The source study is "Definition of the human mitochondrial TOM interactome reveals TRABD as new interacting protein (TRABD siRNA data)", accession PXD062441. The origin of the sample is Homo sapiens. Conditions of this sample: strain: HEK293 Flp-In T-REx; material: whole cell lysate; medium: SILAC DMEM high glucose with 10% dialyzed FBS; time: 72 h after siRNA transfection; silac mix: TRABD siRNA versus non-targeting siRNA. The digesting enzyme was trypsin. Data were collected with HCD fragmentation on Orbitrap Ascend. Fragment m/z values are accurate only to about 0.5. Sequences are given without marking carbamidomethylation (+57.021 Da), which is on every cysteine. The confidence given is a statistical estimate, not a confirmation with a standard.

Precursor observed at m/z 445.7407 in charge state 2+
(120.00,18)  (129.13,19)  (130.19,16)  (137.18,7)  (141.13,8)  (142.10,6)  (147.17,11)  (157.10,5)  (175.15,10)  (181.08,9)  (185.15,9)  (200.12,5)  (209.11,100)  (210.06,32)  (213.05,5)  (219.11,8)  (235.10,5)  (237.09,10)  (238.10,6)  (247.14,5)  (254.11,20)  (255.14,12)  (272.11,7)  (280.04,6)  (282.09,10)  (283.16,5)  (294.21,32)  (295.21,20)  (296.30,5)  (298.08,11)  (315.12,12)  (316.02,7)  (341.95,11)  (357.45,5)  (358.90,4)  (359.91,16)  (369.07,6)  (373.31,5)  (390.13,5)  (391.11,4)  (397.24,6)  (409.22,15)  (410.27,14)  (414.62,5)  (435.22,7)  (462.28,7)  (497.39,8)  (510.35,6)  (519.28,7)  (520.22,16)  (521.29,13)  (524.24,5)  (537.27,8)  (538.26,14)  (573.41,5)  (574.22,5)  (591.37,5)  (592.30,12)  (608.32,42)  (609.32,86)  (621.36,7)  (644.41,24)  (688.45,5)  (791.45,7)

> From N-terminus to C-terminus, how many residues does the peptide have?
7 residues long.

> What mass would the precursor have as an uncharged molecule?
It is 889.467 Da, since (m/z − 1.00728) × 2 gives that value.

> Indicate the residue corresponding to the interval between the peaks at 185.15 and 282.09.
The peaks are 96.94 apart, matching proline (P) with residue mass 97.05.

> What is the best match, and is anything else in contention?
VFFQSPR(+10)
Estimated probability: 0.99

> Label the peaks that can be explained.
- 185.15: y_1
- 282.09: y_2
- 497.39: y_4
- 644.41: y_5
- 791.45: y_6
- 247.14: b_2
- 609.32: b_5
- 591.37: b_5-H2O
- 592.30: b_5-NH3
- 688.45: b_6-H2O
- 219.11: a_2
- 120.00: imm F

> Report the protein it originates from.
Protein phosphatase 1 regulatory subunit 14C (PPP1R14C, Q8TAE6), residues 21 to 27.

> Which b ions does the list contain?
b2 and b5.

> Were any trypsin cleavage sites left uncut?
No missed sites.